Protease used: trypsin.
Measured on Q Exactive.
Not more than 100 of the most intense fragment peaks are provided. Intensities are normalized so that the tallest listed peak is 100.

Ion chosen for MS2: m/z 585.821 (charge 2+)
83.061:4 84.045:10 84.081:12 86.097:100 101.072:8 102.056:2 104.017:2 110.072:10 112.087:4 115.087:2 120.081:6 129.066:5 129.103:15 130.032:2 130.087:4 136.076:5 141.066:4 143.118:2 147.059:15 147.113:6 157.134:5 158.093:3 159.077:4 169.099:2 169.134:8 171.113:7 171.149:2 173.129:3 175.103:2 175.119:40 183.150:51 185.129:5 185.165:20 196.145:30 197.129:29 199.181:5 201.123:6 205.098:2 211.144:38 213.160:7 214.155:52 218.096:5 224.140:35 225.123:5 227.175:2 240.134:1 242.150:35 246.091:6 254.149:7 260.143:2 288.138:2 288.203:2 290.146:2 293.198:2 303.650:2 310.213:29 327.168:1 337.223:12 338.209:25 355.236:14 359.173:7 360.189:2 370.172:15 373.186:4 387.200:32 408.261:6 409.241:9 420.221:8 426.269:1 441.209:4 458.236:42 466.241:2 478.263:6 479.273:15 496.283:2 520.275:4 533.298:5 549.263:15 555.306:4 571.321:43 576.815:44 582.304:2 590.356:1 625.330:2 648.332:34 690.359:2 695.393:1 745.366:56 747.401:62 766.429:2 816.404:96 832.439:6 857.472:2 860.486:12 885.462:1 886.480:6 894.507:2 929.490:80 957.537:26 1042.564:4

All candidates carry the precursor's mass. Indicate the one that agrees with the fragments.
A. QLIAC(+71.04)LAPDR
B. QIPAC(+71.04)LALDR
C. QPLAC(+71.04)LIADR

A, peptide QLIAC(+71.04)LAPDR. Matched b and y fragment ions: 13 for A, 6 for B and 4 for C.

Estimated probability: 0.90
Fragment ions: 86.097 = imm(L/I), 816.404 = y7, 929.490 = y8, 745.366 = y6, 214.155 = a2, 576.815 = precursor-H2O²⁺, 571.321 = y5, 458.236 = y4, 175.119 = y1, 224.140 = b2-H2O, 242.150 = b2, 387.200 = y3, 338.209 = b3-NH3, 370.172 = y3-NH3, 355.236 = b3, 337.223 = b3-H2O, 84.045 = imm(Q-NH3), 409.241 = b4-NH3, 101.072 = a1, 359.173 = int IAC(+71.04), 408.261 = b4-H2O, 246.091 = int AC(+71.04), 225.123 = b2-NH3, 157.134 = int IA-CO, 199.181 = int LI-CO, 185.129 = int IA, 218.096 = int AC(+71.04)-CO, 441.209 = y4-NH3, 1042.564 = y9, 112.087 = imm(R-NH3), 373.186 = y6²⁺, 158.093 = y1-NH3, 766.429 = b7-H2O, 582.304 = b5-H2O, 227.175 = int LI, 288.138 = int C(+71.04)L, 260.143 = int C(+71.04)L-CO, 169.099 = int AP, 290.146 = y2, 426.269 = b4, 695.393 = b6-H2O